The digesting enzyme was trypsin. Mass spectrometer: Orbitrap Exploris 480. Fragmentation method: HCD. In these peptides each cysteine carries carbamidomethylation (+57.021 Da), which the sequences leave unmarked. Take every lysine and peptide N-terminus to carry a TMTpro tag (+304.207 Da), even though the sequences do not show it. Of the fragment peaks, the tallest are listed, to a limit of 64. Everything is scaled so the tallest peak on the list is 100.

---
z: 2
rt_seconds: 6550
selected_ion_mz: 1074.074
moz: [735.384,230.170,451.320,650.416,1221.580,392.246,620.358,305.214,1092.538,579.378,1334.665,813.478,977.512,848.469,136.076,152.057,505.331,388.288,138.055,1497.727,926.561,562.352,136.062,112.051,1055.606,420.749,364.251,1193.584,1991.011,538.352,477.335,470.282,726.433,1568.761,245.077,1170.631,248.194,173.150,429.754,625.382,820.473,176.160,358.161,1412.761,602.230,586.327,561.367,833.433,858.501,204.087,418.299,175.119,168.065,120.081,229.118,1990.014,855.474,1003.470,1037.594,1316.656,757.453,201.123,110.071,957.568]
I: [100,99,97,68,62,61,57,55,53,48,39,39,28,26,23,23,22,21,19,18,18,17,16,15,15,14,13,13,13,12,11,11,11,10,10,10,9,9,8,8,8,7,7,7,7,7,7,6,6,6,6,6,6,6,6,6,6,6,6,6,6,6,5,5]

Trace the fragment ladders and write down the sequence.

The precursor ion at m/z 1074.074 carries charge 2+, so its neutral mass is 2146.133 Da.

y ions: C-terminus first, starting mass water plus a proton (19.018):
y1 451.320: +432.302 = K(+304.21)
y2 579.378: +128.058 = Q
y3 650.416: +71.038 = A
y4 813.478: +163.062 = Y
y5 926.561: +113.083 = L/I
y6 1055.606: +129.045 = E
y7 1170.631: +115.025 = D
y9 1412.761: +242.130 = tentatively E + L/I, order unknown
Interval from the last y ion to the full peptide (MH+): 734.38 = an unassigned stretch

b series | from N-terminus | start H+ (1.007):
b1 392.246: +391.239 = S with the terminal +304.21
b2 505.331: +113.085 = L/I
b3 620.358: +115.027 = D
b4 735.384: +115.026 = D
b5 848.469: +113.085 = L/I
b6 977.512: +129.043 = E
b7 1092.538: +115.026 = D
b8 1221.580: +129.042 = E
b9 1334.665: +113.085 = L/I
b10 1497.727: +163.062 = Y
b11 1568.761: +71.034 = A
From the last b ion up to MH+ less water: 560.37 = tentatively K(+304.21) + Q, order unknown

For the matched peptide, SIDDLEDELYAQK, the calculated mass is 2146.129 Da. The masses do not tell L from I, so that choice is not read from the ladders.

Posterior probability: 0.99
Fragment ions: 136.076 is immonium Y, 201.123 is internal ID-CO, 229.118 is internal ID, 245.077 is internal ED, 305.214 is whole tag, 358.161 is internal DLE, 364.251 is a1, 392.246 is b1, 451.320 is y1, 477.335 is a2, 505.331 is b2, 561.367 is y2-H2O, 562.352 is y2-NH3, 579.378 is y2, 620.358 is b3, 650.416 is y3, 735.384 is b4, 813.478 is y4, 820.473 is a5, 848.469 is b5, 926.561 is y5, 977.512 is b6, 1037.594 is y6-H2O, 1055.606 is y6, 1092.538 is b7, 1170.631 is y7, 1193.584 is a8, 1221.580 is b8, 1316.656 is b9-H2O, 1334.665 is b9, 1412.761 is y9, 1497.727 is b10, 1568.761 is b11